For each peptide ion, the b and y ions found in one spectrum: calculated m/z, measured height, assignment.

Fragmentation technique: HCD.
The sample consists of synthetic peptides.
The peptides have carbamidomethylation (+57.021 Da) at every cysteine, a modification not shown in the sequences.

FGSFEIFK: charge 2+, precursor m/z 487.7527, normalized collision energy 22
147.11;122 y1
205.10;569 b2
292.13;125 b3
294.18;145 y2
385.71;47 y6^2+
407.27;69 y3
414.22;7 y7^2+
439.20;9 b4
536.31;114 y4
568.24;32 b5
681.32;44 b6
683.38;215 y5
770.41;786 y6
827.43;999 y7

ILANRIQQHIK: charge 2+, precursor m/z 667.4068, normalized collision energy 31
147.11;144 y1
227.18;65 b2
260.20;164 y2
397.26;134 y3
537.81;999 b9^2+
554.32;51 y9^2+
594.35;321 b10^2+
610.86;50 y10^2+
809.50;143 b7
937.56;448 b8
1074.62;288 b9
1107.64;58 y9

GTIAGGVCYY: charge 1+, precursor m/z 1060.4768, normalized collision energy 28
159.08;10 b2
182.08;37 y1
272.16;112 b3
343.20;185 b4
345.14;185 y2
400.22;58 b5
457.24;261 b6
505.18;999 y3
556.31;413 b7
604.24;101 y4
661.27;46 y5
716.34;220 b8
718.29;225 y6
789.32;283 y7
879.40;177 b9
902.41;78 y8

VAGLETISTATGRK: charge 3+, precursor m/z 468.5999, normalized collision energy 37
147.11;107 y1
171.11;444 b2
228.13;107 b3
360.24;87 y3
360.70;35 y7^2+
461.28;130 y4
532.32;229 y5
633.37;283 y6
684.39;29 b7
720.40;999 y7
833.48;275 y8
934.53;284 y9
1063.57;156 y10

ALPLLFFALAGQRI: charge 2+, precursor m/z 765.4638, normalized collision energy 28
185.13;144 b2
282.18;320 b3
288.20;117 y2
395.27;506 b4
416.26;91 y3
438.26;10 y8^2+
473.28;689 y4
508.35;251 b5
544.32;640 y5
568.33;11 y10^2+
655.42;145 b6
657.40;495 y6
673.40;794 y12^2+
728.44;608 y7
729.95;19 y13^2+
802.49;136 b7
873.52;153 b8
875.51;799 y8
986.61;35 b9
1022.58;999 y9
1057.64;19 b10
1135.66;459 y10
1248.75;99 y11
1345.80;171 y12

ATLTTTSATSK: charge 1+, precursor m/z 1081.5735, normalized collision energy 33
147.11;61 y1
173.09;97 b2
234.14;226 y2
286.18;54 b3
335.19;514 y3
387.22;411 b4
406.23;596 y4
488.27;124 b5
493.26;999 y5
589.32;109 b6
594.31;943 y6
676.35;76 b7
695.36;698 y7
747.39;88 b8
796.40;649 y8
848.44;108 b9
909.49;292 y9
1010.54;60 y10

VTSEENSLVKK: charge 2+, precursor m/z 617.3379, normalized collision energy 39
147.11;437 y1
201.12;709 b2
275.21;999 y2
288.16;21 b3
344.72;14 y6^2+
374.28;560 y3
409.24;29 y7^2+
417.20;31 b4
473.76;71 y8^2+
487.36;235 y4
517.28;206 y9^2+
544.29;19 b10^2+
546.24;29 b5
567.80;112 y10^2+
574.39;301 y5
660.28;164 b6
688.44;492 y6
817.48;601 y7
860.40;35 b8
946.52;410 y8
1033.55;951 y9
1134.60;344 y10

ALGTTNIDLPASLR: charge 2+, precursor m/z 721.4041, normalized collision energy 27
175.12;51 y1
185.13;188 b2
242.15;81 b3
288.20;31 y2
343.20;109 b4
375.24;51 y3
442.76;2 y8^2+
444.25;22 b5
446.27;30 y4
499.79;12 y9^2+
543.32;834 y5
550.31;22 y10^2+
558.29;59 b6
600.83;19 y11^2+
629.34;32 y12^2+
656.41;360 y6
671.37;107 b7
685.89;44 y13^2+
771.44;999 y7
786.40;48 b8
884.52;247 y8
899.48;37 b9
998.56;289 y9
1067.57;2 b11
1099.61;252 y10
1154.61;2 b12
1200.66;32 y11
1257.68;147 y12

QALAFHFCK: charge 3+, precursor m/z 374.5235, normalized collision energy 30
147.11;248 y1
200.10;28 b2
296.14;999 y4^2+
307.14;541 y2
369.67;484 y5^2+
405.19;668 y6^2+
454.21;991 y3
461.73;146 y7^2+
488.23;62 b8^2+
591.27;714 y4
738.34;271 y5
809.38;307 y6

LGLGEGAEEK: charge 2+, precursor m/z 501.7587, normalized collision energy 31
147.11;39 y1
171.11;269 b2
276.16;102 y2
284.20;37 b3
331.65;3 y6^2+
341.22;14 b4
360.16;3 y7^2+
405.20;54 y3
416.71;73 y8^2+
445.22;4 y9^2+
470.26;7 b5
476.24;40 y4
533.26;285 y5
662.30;166 y6
719.32;999 y7
727.36;4 b8
832.40;264 y8
856.40;2 b9
889.43;697 y9

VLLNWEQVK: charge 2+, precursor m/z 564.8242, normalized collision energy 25
147.11;69 y1
213.16;691 b2
246.18;37 y2
326.24;91 b3
345.18;4 y5^2+
374.24;51 y3
402.21;15 y6^2+
440.29;39 b4
458.75;196 y7^2+
503.28;114 y4
515.29;98 y8^2+
626.37;17 b5
689.36;235 y5
755.41;8 b6
803.40;555 y6
883.47;14 b7
916.49;999 y7
982.54;12 b8
1029.57;105 y8